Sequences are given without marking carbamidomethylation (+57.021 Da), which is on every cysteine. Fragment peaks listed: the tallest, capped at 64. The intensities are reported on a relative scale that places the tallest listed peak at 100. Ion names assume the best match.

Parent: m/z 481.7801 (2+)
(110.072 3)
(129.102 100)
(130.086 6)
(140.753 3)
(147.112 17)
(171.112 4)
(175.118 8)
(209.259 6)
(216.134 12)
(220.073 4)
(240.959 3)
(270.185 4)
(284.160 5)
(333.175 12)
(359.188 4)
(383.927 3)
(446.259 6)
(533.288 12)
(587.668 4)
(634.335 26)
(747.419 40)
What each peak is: {"y1 +K": 147.11, "y3 +GE": 333.18, "y4 +L": 446.26, "y5 +S": 533.29, "y6 +T": 634.34, "y7 +L": 747.42, "b2 +SK": 216.13, "y1-H2O": 129.10, "y1-NH3": 130.09, "internal LG": 171.11, "internal TSLG": 359.19}
Peptide matches: {"SKLTSLGEK": "very strong, 99%"}
Modifications: none; Molecular formula: C41H75N11O15; Calculated mass: 961.5444 Da; Backbone bonds with an ion: 6 of 8; Protein match: Calmodulin-like protein 4 (CALML4, Q96GE6); Protein positions: 151-159; Taxon: Homo sapiens; Observed mass: 961.546 Da; Order not fixed by the main ion series: S1-K2, G7-E8

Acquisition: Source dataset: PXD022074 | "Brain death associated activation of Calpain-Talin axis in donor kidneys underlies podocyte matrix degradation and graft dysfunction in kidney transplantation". Organism of origin: Homo sapiens. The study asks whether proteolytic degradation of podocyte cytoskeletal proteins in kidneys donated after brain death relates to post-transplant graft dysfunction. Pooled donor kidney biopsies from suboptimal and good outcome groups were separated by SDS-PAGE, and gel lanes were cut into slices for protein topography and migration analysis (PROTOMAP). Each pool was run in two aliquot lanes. Sample conditions: run type: fraction series; material: kidney cortex biopsy, pooled; fraction: gel slice 22. Cleaved with trypsin. Source instrument: Q Exactive HF.